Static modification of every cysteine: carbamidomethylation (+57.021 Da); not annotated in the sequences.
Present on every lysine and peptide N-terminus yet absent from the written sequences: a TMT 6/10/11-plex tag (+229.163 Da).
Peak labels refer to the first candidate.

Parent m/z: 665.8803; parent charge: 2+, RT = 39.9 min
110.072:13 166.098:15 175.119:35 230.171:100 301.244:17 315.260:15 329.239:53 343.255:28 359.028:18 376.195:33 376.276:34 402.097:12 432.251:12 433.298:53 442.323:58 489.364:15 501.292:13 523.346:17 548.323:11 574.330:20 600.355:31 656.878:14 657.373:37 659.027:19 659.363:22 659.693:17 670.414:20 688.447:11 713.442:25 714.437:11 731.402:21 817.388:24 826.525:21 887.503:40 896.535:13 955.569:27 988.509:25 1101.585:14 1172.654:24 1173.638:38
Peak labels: 175.12: y1 | 376.20: y3 | 731.40: y6 | 988.51: y8 | 343.26: b1 | 600.36: b3 | 713.44: b4 | 826.53: b5 | 955.57: b6 | 315.26: a1 | 656.88: parent-H2O++ | 657.37: parent-NH3++ | 230.17: whole tag
Proposed peptide: LQELLESNR (confident, 99%)
Molecular formula: C54[13C]4H100N15[15N]O19 | Theoretical neutral mass: 1329.7455 Da | Precursor mass error: +0.4 ppm | Protein match: Bublin coiled-coil protein (Bbln, P58686) | Position in protein: 56-64 | Taxon: Mus musculus | Measured neutral mass: 1329.746 Da | Order taken from the database: Q2-E3, S7-N8

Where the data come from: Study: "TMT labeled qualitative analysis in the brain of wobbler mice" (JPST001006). The material is from Mus musculus. The study compares brain proteomes of wobbler mice, a model of amyotrophic lateral sclerosis (ALS), with wild-type littermates. Samples were TMT-labelled, pooled and fractionated at high pH; each run is one fraction of the pooled mixture. Sample conditions: material: brain; tmt mix: wobbler and wild type; fraction: 12. The digest was prepared with trypsin. Instrument = Q Exactive.